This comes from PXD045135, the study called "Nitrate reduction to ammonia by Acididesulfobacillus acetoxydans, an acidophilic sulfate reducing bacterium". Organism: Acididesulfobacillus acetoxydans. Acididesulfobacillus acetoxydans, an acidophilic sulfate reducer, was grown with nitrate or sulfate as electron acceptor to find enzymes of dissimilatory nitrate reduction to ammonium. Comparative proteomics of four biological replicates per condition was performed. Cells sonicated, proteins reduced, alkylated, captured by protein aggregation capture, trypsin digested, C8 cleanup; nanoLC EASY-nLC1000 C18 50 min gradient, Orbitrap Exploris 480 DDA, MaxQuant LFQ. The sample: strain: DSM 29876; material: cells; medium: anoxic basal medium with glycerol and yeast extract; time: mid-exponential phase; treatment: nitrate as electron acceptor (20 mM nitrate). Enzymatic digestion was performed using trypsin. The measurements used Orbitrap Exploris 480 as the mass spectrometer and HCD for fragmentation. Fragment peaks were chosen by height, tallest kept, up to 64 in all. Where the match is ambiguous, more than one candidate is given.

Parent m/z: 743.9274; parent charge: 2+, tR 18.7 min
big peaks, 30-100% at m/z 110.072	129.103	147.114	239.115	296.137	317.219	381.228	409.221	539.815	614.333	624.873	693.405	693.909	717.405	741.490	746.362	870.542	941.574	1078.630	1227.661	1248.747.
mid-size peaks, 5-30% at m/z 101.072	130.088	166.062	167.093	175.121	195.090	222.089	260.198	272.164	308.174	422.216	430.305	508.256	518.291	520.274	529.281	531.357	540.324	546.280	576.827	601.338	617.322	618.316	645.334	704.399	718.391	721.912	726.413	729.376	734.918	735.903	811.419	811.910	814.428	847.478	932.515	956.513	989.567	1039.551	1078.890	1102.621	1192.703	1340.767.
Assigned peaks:
y_1 +K 147.114
y_2 +L 260.198
y_3 +G 317.219
y_4 +L 430.305
y_5 +T 531.357
y_7 +PI 741.490
y_8 +E 870.542
y_9 +A 941.574
y_10 +H 1078.630
y_10^2 539.815
y_12 +GI 1248.747
y_12^2 624.873
y_13^2 +H 693.405
b_2 +TH 239.115
b_3 +G 296.137
b_4 +I 409.221
b_5 +H 546.280
b_6 +A 617.322
b_7 +E 746.362
b_8^2 +P 422.216
b_9 +I 956.513
b_10^2 +T 529.281
b_12 +LG 1227.661
b_12^2 614.333
b_13 +L 1340.767
y_1-18 129.103
y_1-17 130.088
b_10-18 1039.551
b_10-18^2 520.274
b_11-18^2 576.827
a_4 381.228
a_5 518.291
parent-18^2 734.918
int. HG-28 167.093
int. HG 195.090
int. TLG 272.164
int. HGI 308.174
imm. H 110.072
y_13^2 isotope 693.909
Peptide: THGIHAEPITLGLK, 0.99
Molecular formula: C67H111N19O19
Calculated monoisotopic mass: 1485.8304 Da
Protein match: Adenylosuccinate lyase (DEACI_1631, A0A8S0W2T4)
Residues: 140-153
Measured neutral mass: 1485.840 Da